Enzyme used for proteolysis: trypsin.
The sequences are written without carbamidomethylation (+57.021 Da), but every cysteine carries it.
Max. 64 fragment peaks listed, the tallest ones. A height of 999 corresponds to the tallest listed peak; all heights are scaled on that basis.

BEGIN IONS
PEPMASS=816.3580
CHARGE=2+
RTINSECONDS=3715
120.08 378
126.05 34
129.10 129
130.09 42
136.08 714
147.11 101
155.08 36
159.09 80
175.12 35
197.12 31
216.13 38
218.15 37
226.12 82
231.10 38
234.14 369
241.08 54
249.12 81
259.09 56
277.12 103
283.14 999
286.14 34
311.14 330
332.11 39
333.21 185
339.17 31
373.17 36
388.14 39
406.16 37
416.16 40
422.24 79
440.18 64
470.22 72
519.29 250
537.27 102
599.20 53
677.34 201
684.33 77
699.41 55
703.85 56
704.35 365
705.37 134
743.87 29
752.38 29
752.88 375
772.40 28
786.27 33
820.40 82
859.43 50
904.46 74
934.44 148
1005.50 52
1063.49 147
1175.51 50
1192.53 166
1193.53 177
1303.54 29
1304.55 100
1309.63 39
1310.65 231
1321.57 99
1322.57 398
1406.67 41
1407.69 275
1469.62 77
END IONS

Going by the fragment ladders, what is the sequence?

The precursor sits at m/z 816.3580 with charge 2+, so the neutral mass is 1630.701 Da.

The y ions, taken from the C-terminus, build up from water plus a proton (19.018):
y1 147.11: +128.09 = K
y2 234.14: +87.03 = S
y3 333.21: +99.07 = V
y4 519.29: +186.08 = W
y5 705.37: +186.08 = W
y6 820.40: +115.03 = D
y7 934.44: +114.04 = N
y8 1063.49: +129.05 = E
y9 1192.53: +129.04 = E
y10 1321.57: +129.04 = E
End of the y ladder to MH+: 310.14 = perhaps F + Y (order unknown)

Series: b; read from: N-terminus; start: a proton (1.007):
b2 311.14: +310.13 = perhaps F + Y (order unknown)
b3 440.18: +129.04 = E

Combined: {310.13}EEENDWWVSK. These steps give only the mass of each gap.

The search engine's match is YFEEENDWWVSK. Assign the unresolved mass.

310.13 Da is YF, whose residues add up to 310.132.
The peptide's calculated mass is 1630.694 Da.

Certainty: confident
Fragment assignments:
120.08 → F immonium
129.10 → y1-H2O
130.09 → y1-NH3
136.08 → Y immonium
147.11 → y1
159.09 → W immonium
216.13 → y2-H2O
231.10 → internal EE-CO
234.14 → y2
241.08 → internal EE-H2O
249.12 → internal FE-CO
259.09 → internal EE
277.12 → internal FE
283.14 → a2
311.14 → b2
333.21 → y3
373.17 → internal WW
388.14 → internal EEE
406.16 → internal FEE
416.16 → internal NDW
440.18 → b3
519.29 → y4
705.37 → y5
820.40 → y6
934.44 → y7
1063.49 → y8
1192.53 → y9
1193.53 → y9 isotope
1304.55 → y10-NH3
1321.57 → y10